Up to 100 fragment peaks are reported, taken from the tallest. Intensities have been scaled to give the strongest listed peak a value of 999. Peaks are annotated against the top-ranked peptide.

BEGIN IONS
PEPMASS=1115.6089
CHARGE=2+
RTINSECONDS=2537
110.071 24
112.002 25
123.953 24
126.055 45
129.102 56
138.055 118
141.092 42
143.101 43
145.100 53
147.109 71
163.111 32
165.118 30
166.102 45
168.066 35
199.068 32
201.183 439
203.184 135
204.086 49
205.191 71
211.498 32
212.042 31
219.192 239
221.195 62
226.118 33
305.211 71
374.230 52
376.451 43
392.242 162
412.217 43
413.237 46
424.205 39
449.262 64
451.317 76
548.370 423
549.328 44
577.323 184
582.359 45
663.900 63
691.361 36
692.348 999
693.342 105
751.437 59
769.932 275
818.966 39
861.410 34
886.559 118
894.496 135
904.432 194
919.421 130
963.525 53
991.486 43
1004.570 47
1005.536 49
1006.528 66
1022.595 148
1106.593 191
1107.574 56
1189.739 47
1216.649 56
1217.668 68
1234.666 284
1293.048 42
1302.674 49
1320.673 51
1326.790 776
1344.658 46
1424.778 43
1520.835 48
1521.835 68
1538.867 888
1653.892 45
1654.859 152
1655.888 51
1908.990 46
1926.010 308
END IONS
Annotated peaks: 110.071 -> Imm-H | 226.118 -> internal-PAG | 305.211 -> intact tag | 392.242 -> b1 | 449.262 -> b2 | 451.317 -> y1 | 548.370 -> y2 | 549.328 -> a3 | 577.323 -> b3 | 663.900 -> y9++ | 692.348 -> b4 | 769.932 -> y11++ | 886.559 -> y6 | 904.432 -> b6 | 1106.593 -> parent-H2O++ | 1189.739 -> y8 | 1326.790 -> y9 | 1344.658 -> b9 | 1424.778 -> y10-NH3 | 1521.835 -> y11-NH3 | 1538.867 -> y11 | 1653.892 -> y12
First choice: [iTRAQ8plex]-SGQDPDHFRPAGLPK[iTRAQ8plex], probability 99%
PTMs: an iTRAQ 8-plex tag on the N-terminus and an iTRAQ 8-plex tag on K15; Precursor mass error: -3.7 ppm; Species: Bos taurus; Residues the ladder does not order: P5-D6, F8-R9, P10-L13

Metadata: The sample is from Bos taurus. Enzyme used for proteolysis: trypsin. Mass spectrometer LTQ Orbitrap, fragmentation HCD.